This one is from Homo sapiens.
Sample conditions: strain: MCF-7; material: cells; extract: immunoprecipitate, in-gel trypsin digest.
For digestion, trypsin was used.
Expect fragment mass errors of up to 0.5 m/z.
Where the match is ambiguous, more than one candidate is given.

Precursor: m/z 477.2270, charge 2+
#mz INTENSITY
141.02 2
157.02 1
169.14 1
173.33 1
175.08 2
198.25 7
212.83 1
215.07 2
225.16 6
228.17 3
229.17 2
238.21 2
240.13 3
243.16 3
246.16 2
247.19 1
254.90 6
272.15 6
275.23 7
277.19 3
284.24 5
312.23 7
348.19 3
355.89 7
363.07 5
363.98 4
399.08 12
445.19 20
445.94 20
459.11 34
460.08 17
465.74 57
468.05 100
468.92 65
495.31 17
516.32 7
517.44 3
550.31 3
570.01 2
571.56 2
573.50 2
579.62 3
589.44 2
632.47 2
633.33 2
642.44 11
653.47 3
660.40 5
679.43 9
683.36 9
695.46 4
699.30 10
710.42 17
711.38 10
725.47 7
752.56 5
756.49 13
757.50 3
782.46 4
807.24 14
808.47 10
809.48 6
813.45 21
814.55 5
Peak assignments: {"468.05": "p-H2O^2", "459.11": "b6", "813.45": "y8", "495.31": "y4", "756.49": "y7", "642.44": "y5", "699.30": "y6", "679.43": "b8", "275.23": "y2", "198.25": "b3", "516.32": "b7", "312.23": "b5", "814.55": "y8 13C", "284.24": "a5", "517.44": "b7 13C", "757.50": "y7 13C"}
What it could be:
#1 [Delta:H(2)C(2)]-GGGGGFGYQK [highly likely]
Mods: an acetaldehyde adduct on the N-terminus | Calculated mass: 952.4403 Da | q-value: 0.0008 | Measured neutral mass: 952.439 Da